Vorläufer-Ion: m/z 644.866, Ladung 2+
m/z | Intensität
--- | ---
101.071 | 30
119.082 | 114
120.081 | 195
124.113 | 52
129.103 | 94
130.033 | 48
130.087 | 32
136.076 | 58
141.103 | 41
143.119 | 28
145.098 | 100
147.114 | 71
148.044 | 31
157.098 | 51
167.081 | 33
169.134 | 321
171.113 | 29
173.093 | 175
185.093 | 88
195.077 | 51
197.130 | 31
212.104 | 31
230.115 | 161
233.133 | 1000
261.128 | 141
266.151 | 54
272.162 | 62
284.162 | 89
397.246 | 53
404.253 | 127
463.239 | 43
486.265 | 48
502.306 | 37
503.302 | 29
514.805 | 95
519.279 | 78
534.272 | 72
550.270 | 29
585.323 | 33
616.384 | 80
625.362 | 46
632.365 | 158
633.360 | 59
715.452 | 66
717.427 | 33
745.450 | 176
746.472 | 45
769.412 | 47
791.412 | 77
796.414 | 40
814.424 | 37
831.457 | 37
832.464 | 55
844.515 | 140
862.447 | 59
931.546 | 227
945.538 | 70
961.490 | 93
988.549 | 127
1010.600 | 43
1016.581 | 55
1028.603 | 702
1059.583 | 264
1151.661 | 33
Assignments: 147.114 y1; 404.253 y4; 519.279 y5; 632.365 y6; 745.450 y7; 844.515 y8; 931.546 y9; 1028.603 y10; 514.805 y10 2+; 261.128 b2; 129.103 y1-H2O; 130.087 y1-NH3; 1010.600 y10-H2O; 197.130 b2-CH4SO; 233.133 a2; 143.119 int. GI-CO; 157.098 int. PS-CO; 167.081 int. PS-H2O; 171.113 int. GI; 185.093 int. PS; 266.151 int. PSV-H2O; 284.162 int. PSV; 397.246 int. LPSV; 625.362 int. PSVILD
Hits:
  M[+15.9949]LPSVILDSGIK | 0.99
Monoisotopic mass: 1287.7108 Da
Explained intensity: 54%
Bonds covered: 8 of 11
Protein match: Mitochondrial chaperone BCS1 (BCS1, P32839)
Position in protein: 224-235
Protein's organism: Saccharomyces cerevisiae
Observed mass: 1287.717 Da

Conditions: The sample originates from Saccharomyces cerevisiae. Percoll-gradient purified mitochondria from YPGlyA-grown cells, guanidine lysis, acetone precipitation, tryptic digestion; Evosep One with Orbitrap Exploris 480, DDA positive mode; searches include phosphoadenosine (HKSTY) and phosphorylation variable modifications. Sample conditions: material: mitochondria; genotype: fmp40 deletion; method: Orbitrap Exploris 480, DDA positive mode. Digested with trypsin. Note that fragmentation was by HCD.